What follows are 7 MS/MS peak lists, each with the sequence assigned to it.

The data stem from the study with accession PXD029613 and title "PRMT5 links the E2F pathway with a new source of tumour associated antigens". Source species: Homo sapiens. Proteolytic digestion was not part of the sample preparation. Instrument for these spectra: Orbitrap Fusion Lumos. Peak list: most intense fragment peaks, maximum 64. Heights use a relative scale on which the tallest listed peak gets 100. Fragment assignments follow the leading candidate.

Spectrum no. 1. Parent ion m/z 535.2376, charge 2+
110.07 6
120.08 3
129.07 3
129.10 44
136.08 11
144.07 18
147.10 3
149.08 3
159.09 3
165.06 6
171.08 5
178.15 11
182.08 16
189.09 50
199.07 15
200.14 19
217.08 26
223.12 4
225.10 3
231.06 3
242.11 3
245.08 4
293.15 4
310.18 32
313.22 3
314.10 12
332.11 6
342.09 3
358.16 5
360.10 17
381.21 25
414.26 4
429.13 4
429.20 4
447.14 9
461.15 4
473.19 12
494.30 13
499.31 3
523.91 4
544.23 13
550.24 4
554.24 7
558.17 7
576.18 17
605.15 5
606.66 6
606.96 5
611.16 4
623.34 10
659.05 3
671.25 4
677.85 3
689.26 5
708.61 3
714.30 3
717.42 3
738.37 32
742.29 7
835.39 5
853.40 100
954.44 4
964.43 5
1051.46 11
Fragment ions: y1 +Y (182.08), y2 +K (310.18), y3 +A (381.21), y4 +I (494.30), y5 +E (623.34), y6 +D (738.37), y7 +D (853.40), y8 +T (954.44), b2 +DT (217.08), b3 +D (332.11), b4 +D (447.14), b5 +E (576.18), b6 +I (689.26), y2-NH3 (293.15), y7-H2O (835.39), b2-H2O (199.07), b3-H2O (314.10), b4-H2O (429.13), b5-H2O (558.17), b6-H2O (671.25), b7-H2O (742.29), a2 (189.09), internal-AK (200.14), internal-DD (231.06), internal-DE (245.08), internal-IAK (313.22), internal-DDE-H2O (342.09), internal-DEI (358.16), internal-DDE (360.10), internal-DEIA (429.20), internal-TDDE (461.15), internal-DDEI (473.19), Imm-Y (136.08)
Top hit: DTDDEIAKY (99%)
Cleavages seen: 8 of 8
Source protein: Calnexin (CANX, P27824)
Location: 92-100
Precursor neutral mass: 1068.461 Da
Residues whose order the peaks leave open: none

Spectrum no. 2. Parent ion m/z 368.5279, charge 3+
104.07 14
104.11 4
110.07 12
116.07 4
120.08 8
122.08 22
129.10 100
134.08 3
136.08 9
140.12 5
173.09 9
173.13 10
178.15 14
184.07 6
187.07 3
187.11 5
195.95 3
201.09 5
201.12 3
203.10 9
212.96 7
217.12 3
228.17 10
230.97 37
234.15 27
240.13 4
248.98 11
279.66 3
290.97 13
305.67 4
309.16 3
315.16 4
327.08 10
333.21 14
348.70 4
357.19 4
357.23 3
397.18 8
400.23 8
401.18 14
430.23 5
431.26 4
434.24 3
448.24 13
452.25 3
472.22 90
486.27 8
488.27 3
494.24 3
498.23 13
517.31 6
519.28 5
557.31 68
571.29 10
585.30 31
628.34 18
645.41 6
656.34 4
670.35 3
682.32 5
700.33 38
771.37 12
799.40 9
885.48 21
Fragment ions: y2 +KS (234.15), y3 +V (333.21), y4 +D (448.24), y5 +A (519.28), y8++ +RDL (452.25), b2 +AE (201.09), b3 +R (357.19), b4 +D (472.22), b5 +L (585.30), b6 +A (656.34), b7 +D (771.37), y2-NH3 (217.12), y4-H2O (430.23), y8-H2O (885.48), a2 (173.09), a5 (557.31), a6 (628.34), internal-ERD (401.18)
Top hit: AERDLADVKS (99%)
Cleavages seen: 7 of 9
Source protein: Transcription factor 7-like 2 (TCF7L2, Q9NQB0)
Location: 37-46
Precursor neutral mass: 1102.562 Da
Residues whose order the peaks leave open: A1-E2, K9-S10

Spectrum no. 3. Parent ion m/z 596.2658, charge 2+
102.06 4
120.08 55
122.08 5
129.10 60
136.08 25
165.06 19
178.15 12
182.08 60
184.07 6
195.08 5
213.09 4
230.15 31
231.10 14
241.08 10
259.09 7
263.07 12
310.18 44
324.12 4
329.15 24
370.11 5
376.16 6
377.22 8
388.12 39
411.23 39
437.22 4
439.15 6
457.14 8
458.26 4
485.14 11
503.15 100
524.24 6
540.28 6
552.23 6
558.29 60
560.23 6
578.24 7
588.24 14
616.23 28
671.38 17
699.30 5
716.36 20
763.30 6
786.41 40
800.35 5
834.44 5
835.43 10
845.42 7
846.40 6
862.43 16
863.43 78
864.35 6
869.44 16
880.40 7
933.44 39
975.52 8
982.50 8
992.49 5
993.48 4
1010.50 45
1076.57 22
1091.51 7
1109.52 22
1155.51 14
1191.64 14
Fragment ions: y1 +Y (182.08), y2 +K (310.18), y3 +T (411.23), y4 +F (558.29), y5 +L (671.38), y6 +D (786.41), y7 +M(+15.99) (933.44), b2 +EE (259.09), y4-H2O (540.28), y7-CH4SO (869.44), b2-H2O (241.08), b3-H2O (388.12), b4-H2O (503.15), b5-H2O (616.23), b6-H2O (763.30), b7-H2O (864.35), a1 (102.06), a2 (231.10), internal-TK (230.15), internal-M(+15.99)D (263.07), internal-M(+15.99)DL (376.16), internal-FTK (377.22), Imm-F (120.08), Imm-Y (136.08)
Top hit: EEM(+15.99)DLFTKY (99%)
Cleavages seen: 7 of 8
Source protein: Serine/threonine-protein phosphatase 2A regulatory subunit B'' subunit gamma (PPP2R3C, Q969Q6)
Location: 30-38
Precursor neutral mass: 1190.517 Da
Residues whose order the peaks leave open: none

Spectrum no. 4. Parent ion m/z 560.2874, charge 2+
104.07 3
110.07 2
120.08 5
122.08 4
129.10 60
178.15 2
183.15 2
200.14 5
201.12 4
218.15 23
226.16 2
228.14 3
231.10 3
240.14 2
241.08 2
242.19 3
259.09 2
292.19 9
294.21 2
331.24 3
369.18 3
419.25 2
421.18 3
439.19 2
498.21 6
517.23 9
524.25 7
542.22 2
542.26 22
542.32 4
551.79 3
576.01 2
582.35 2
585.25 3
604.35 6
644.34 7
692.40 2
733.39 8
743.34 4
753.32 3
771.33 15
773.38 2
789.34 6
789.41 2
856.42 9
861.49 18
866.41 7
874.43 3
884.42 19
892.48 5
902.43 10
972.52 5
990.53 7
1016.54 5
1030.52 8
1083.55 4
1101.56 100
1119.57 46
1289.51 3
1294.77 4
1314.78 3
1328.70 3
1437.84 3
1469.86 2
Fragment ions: y2 +KA (218.15), y3 +I (331.24), y5 +SW (604.35), y6 +E (733.39), y7 +K (861.49), y8 +E (990.53), b2 +EE (259.09), b6 (789.34), b7 +I (902.43), b8 +K (1030.52), y2-H2O (200.14), y2-NH3 (201.12), y8-H2O (972.52), b2-H2O (241.08), b3-H2O (369.18), b5-H2O (585.25), b6-H2O (771.33), b7-H2O (884.42), a2 (231.10), a7 (874.43), precursor (1119.57)
Top hit: EEKESWIKA (99%)
Cleavages seen: 7 of 8
Source protein: Pleckstrin homology domain-containing family O member 2 (PLEKHO2, Q8TD55)
Location: 105-113
Precursor neutral mass: 1118.560 Da
Residues whose order the peaks leave open: S5-W6

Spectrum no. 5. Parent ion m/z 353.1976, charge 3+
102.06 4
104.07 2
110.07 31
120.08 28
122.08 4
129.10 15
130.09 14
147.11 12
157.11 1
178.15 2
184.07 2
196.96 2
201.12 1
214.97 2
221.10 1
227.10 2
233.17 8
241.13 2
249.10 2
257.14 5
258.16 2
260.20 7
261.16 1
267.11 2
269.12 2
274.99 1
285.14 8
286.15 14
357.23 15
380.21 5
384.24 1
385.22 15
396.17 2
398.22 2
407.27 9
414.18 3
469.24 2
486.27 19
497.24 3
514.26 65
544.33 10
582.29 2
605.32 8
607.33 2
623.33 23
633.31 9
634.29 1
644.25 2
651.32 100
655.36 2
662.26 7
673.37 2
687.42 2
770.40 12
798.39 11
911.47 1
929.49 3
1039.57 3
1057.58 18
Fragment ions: y1 +K (147.11), y2 +L (260.20), y3 +F (407.27), y4 +H (544.33), y5 +E (673.37), b2 +RE (286.15), b3 +V (385.22), b4 +E (514.26), b5 +H (651.32), b6 +F (798.39), b7 +L (911.47), y1-H2O (129.10), y1-NH3 (130.09), y5-H2O (655.36), b2-NH3 (269.12), b4-NH3 (497.24), b5-H2O (633.31), b5-NH3 (634.29), a2 (258.16), a3 (357.23), a4 (486.27), a5 (623.33), a6 (770.40), precursor (1057.58), internal-FL-CO (233.17), internal-EH-H2O (249.10), internal-HF-CO (257.14), internal-FL (261.16), internal-EH (267.11), internal-HF (285.14), internal-EHF-H2O (396.17), internal-HFL (398.22), internal-EHF (414.18), Imm-E (102.06), Imm-H (110.07), Imm-F (120.08)
Top hit: REVEHFLK (99%)
Cleavages seen: 6 of 7
Source protein: Monocarboxylate transporter 4 (SLC16A3, O15427)
Location: 441-448
Precursor neutral mass: 1056.571 Da
Residues whose order the peaks leave open: R1-E2

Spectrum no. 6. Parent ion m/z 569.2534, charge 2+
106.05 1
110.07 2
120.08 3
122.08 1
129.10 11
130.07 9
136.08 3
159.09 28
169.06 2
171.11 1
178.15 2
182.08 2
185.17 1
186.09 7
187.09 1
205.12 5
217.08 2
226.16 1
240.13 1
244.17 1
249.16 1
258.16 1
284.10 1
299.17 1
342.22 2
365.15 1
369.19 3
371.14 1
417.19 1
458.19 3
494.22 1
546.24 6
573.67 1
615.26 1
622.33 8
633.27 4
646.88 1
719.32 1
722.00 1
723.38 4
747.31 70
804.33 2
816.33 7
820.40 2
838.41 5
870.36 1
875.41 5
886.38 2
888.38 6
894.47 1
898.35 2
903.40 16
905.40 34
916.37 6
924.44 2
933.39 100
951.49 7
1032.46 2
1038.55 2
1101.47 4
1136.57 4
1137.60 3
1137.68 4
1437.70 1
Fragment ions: y1 +S (106.05), y2 +V (205.12), b3 +REM (417.19), b4 +E (546.24), b5 +S (633.27), b6 +N (747.31), b7 +W (933.39), b8 +V (1032.46), b5-H2O (615.26), b6-H2O++ (365.15), b7-NH3 (916.37), b7-H2O++ (458.19), a6 (719.32), a7 (905.40), internal-ES (217.08), Imm-W (159.09)
Top hit: REMESNWVS (99%)
Cleavages seen: 6 of 8
Source protein: Pre-mRNA-splicing factor SPF27 (BCAS2, O75934)
Location: 179-187
Precursor neutral mass: 1136.492 Da
Residues whose order the peaks leave open: R1-M3

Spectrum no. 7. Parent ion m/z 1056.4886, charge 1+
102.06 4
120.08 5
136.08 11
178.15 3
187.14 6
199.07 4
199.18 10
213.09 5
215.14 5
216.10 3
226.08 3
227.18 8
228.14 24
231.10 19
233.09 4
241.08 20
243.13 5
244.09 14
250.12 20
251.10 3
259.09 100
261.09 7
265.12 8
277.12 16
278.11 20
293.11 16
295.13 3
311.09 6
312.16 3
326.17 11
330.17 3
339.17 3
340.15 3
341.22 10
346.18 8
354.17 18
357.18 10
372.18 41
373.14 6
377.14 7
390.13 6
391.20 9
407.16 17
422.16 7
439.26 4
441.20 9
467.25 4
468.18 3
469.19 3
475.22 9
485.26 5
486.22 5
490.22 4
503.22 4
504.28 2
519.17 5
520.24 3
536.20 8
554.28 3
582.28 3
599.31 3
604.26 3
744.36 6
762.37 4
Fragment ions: y2 +EF (295.13), b2 +EE (259.09), b3 +I (372.18), b4 +I (485.26), b5 +N (599.31), b6 +Y (762.37), y2-H2O (277.12), b4-H2O (467.25), b5-NH3 (582.28), b6-H2O (744.36), a1 (102.06), a2 (231.10), internal-IIN (341.22), internal-INY (391.20), internal-NYE (407.16), internal-IINY (504.28), internal-INYE (520.24), Imm-F (120.08), Imm-Y (136.08)
Top hit: EEIINYEF (90%)
Cleavages seen: 5 of 7
Source protein: Signal peptide peptidase (HM13, Q8TCT9)
Location: 151-158
Precursor neutral mass: 1055.481 Da
Residues whose order the peaks leave open: E7-F8